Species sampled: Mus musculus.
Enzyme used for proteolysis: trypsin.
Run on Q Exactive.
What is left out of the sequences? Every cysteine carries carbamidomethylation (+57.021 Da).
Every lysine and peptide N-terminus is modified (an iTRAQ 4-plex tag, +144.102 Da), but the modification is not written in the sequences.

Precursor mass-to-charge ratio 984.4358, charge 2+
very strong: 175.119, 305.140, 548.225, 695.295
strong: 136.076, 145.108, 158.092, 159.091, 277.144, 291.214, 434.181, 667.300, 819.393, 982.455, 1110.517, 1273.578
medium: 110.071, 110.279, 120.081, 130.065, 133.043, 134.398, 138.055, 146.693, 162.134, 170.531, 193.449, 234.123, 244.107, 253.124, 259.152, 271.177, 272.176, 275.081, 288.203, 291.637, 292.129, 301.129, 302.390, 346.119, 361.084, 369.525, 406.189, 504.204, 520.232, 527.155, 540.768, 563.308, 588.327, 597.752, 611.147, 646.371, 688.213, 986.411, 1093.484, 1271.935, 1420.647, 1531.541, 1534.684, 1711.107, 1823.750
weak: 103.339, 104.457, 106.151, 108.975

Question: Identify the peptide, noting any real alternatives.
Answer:
1. CENFYQYACGGWLR, secure, 99%

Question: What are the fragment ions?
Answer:
immonium F: 120.081
immonium C(cam): 133.043
immonium Y: 136.076
cleaved tag: 145.108
y1-17: 158.092
immonium W: 159.091
y1: 175.119
internal-GW: 244.107
y2-17: 271.177
internal-CGG: 275.081
a1: 277.144
y2: 288.203
internal-YQ: 292.129
internal-GGW: 301.129
b1: 305.140
internal-ACGG: 346.119
a2: 406.189
b2: 434.181
a3: 520.232
b3: 548.225
y5: 588.327
a4: 667.300
b4: 695.295
y7: 819.393
y8: 982.455
b6: 986.411
y9-17: 1093.484
y9: 1110.517
y10: 1273.578
y11: 1420.647
y12: 1534.684

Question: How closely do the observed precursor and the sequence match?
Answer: The theoretical m/z is 984.4361, which gives an error of -0.3 ppm.

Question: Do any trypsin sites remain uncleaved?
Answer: No.

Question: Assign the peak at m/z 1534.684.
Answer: For m/z 1534.684, the assignment is y12: the last 12 residues (NFYQYACGGWLR), charge 1+.